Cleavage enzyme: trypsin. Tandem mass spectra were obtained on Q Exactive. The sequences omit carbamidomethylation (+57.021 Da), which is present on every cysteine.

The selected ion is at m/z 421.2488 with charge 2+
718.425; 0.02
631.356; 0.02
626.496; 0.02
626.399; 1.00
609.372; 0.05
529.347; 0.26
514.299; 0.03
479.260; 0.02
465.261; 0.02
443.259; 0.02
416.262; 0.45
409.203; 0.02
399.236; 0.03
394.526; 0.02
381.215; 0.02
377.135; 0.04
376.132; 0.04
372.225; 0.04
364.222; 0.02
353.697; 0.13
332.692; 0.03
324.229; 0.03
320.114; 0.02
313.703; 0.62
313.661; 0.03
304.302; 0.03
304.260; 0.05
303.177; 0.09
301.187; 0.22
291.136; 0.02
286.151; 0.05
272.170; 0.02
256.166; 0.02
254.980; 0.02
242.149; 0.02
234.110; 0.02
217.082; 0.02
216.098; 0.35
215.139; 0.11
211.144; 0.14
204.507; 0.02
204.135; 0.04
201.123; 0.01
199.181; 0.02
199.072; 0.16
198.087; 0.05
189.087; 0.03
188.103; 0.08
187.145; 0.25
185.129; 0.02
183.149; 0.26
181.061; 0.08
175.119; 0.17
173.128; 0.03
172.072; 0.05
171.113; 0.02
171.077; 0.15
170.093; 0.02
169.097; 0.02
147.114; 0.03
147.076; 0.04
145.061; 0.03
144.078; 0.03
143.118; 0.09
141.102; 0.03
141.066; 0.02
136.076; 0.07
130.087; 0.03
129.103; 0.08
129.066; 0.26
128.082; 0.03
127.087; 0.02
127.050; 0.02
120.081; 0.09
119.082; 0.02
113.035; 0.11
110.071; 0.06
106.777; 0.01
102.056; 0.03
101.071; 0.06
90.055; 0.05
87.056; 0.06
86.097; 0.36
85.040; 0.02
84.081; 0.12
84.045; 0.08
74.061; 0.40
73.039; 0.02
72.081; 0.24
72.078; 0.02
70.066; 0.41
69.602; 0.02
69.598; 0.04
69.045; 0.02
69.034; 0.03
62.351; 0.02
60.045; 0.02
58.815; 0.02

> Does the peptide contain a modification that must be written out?
None to report.

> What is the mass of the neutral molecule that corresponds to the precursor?
Take the m/z, subtract 1.00728, multiply what remains by 2, and you get 840.483 Da.

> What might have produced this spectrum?
1. TNPLLQR - 99%

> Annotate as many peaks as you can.
y5 626.399, y5²⁺ 313.703, y3 416.262, P immonium 70.066, a1 74.061, L/I immonium 86.097, b2 216.098, y4 529.347, int. PL-CO 183.149, y1 175.119, b2-NH3 199.072, int. PL 211.144, y2 303.177, Q-NH3 immonium 84.045, a2 188.103, N immonium 87.056, Q immonium 101.071, y5-NH3 609.372, y2-NH3 286.151, b2-H2O 198.087, y3-NH3 399.236, int. PLL 324.229, int. LQ 242.149

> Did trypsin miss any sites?
Count: 0.

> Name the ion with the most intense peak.
It is y5 at m/z 626.399: the last 5 residues (PLLQR), charge 1+.

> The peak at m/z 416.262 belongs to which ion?
The peak at m/z 416.262 is assigned to y3, which represents the last 3 residues (LQR), charge 1+.

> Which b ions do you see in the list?
b2.